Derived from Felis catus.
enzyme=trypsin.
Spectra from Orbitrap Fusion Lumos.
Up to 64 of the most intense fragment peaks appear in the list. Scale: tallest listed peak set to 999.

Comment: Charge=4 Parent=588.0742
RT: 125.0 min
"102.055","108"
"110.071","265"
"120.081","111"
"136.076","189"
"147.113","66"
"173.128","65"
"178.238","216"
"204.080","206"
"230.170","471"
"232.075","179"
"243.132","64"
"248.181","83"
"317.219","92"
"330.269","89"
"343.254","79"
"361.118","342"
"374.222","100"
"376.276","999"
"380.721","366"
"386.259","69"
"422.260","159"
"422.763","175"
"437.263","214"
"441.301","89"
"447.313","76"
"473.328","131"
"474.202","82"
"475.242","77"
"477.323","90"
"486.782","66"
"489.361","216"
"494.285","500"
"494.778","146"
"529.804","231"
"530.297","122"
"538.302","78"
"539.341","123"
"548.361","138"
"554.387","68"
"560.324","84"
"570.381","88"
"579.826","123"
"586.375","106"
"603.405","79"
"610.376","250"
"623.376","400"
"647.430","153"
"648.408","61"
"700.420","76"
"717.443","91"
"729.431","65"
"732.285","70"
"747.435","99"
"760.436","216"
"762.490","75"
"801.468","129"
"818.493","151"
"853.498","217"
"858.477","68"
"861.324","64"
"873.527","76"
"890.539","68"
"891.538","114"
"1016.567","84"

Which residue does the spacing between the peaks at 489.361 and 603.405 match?
The gap is 114.044, which matches asparagine (N), residue mass 114.043.

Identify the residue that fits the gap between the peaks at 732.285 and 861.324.
A difference of 129.039 is observed; it matches glutamate (E), residue mass 129.043.

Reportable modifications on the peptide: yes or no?
Yes. Modification entry: carbamidomethylation on C1, a TMT 6/10/11-plex tag on K9 and a TMT 6/10/11-plex tag on K16.

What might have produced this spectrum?
C(+57.02)AELEEELK(+229.16)TVTNNLK(+229.16)
Confidence in the match: very high, 99%

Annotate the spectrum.
mz,ion
376.276,y1
489.361,y2
603.405,y3
717.443,y4
818.493,y5
232.075,b2
361.118,b3
474.202,b4
732.285,b6
861.324,b7
586.375,y3-NH3
700.420,y4-NH3
801.468,y5-NH3
204.080,a2
729.431,int(EELK(+229.16))
102.055,Imm-E
230.170,intact tag

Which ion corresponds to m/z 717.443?
m/z 717.443 = y4; the last 4 residues (NNLK), charge 1+.

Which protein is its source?
Tropomyosin 1 (TPM1, A0ABI7YWB5), residues 232 to 247.

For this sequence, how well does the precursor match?
Theoretical m/z 588.0739; mass error +0.6 ppm.